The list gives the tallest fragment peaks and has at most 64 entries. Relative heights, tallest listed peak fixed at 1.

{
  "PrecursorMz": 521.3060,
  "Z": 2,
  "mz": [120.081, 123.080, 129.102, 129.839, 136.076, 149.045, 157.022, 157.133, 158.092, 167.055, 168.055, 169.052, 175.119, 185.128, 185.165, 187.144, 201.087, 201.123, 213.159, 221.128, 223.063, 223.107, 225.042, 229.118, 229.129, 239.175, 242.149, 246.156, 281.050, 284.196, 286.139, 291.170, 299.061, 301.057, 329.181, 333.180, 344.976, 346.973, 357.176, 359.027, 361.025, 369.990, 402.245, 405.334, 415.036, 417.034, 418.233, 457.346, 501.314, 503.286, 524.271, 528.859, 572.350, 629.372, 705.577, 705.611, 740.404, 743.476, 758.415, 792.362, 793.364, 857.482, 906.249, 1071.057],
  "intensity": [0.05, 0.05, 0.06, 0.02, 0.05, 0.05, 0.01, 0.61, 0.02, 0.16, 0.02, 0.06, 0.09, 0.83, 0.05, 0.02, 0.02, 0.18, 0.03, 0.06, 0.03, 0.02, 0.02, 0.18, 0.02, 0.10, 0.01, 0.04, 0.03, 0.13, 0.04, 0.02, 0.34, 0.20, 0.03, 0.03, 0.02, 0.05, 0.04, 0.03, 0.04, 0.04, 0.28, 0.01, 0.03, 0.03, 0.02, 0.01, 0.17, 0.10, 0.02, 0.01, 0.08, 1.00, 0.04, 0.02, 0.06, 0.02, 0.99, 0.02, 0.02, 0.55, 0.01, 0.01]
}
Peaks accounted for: 175.119 -> y1 +R; 246.156 -> y2 +A; 402.245 -> y4 +GV; 501.314 -> y5 +V; 572.350 -> y6 +A; 629.372 -> y7 +G; 758.415 -> y8 +E; 857.482 -> y9 +V; 185.128 -> b2 +AL; 284.196 -> b3 +V; 158.092 -> y1-17; 229.129 -> y2-17; 740.404 -> y8-18; 157.133 -> a2; 185.165 -> internal-LV-28; 201.123 -> internal-VE-28; 213.159 -> internal-LV; 229.118 -> internal-VE; 286.139 -> internal-VEG; 357.176 -> internal-VEGA
Best candidate: ALVEGAVGVAR
Reliability: 0.99
Modified residues: none; Formula: C45H80N14O14; Calculated mass: 1040.5978 Da; Mass error: -0.4 ppm; Protein: Photosystem II assembly lipoprotein Ycf48 (ycf48, P73069); Species: Synechocystis sp.; Neutral mass: 1040.597 Da

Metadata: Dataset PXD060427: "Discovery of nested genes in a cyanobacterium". Sample: Synechocystis sp. PCC 6803. Cleaved with trypsin. The measurements were made on Q Exactive HF. Fragments with a clear isotope pattern were recalculated as singly charged ions.